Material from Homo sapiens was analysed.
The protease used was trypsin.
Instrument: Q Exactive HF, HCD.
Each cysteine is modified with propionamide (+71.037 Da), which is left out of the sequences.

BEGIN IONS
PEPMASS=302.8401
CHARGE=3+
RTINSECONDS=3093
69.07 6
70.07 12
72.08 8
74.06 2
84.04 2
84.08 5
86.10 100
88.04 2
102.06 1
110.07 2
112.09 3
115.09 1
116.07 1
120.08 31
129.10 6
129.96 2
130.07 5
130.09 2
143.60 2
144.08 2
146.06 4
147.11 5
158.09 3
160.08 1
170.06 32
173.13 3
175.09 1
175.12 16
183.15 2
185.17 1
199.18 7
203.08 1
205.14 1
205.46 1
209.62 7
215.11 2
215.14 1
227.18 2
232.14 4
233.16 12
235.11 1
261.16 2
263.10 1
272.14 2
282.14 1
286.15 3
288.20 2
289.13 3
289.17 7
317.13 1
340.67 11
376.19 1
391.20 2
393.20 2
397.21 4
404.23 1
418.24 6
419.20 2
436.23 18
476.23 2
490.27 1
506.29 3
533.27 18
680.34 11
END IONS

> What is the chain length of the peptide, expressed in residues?
Its length is 7 residues.

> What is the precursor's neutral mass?
905.498 Da, which is the difference m/z − 1.00728 multiplied by 3.

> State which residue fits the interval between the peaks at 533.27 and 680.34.
Observed difference: 147.07. Matching residue: phenylalanine (F). Residue mass: 147.07.

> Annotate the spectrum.
- immonium K-NH3, 84.08
- immonium L/I, 86.10
- immonium D, 88.04
- immonium R-NH3, 112.09
- immonium F, 120.08
- y2-NH3++, 143.60
- y1-NH3, 158.09
- y1, 175.12
- a2, 199.18
- y3++, 209.62
- b2, 227.18
- internal LF-CO, 233.16
- internal FD-CO, 235.11
- internal LF, 261.16
- internal FD, 263.10
- y5++, 340.67
- internal LFD, 376.19
- y6++, 397.21
- y3, 418.24
- y4, 533.27
- y5, 680.34

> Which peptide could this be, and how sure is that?
1) ILFDDKR: 99%

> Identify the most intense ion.
Ion immonium L/I is the peak at m/z 86.10: the immonium ion of leucine or isoleucine.

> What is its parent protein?
3'-5' RNA helicase YTHDC2 (YTHDC2, Q9H6S0), residues 642 to 648.

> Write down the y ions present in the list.
y1, y3, y4, y5 and y6.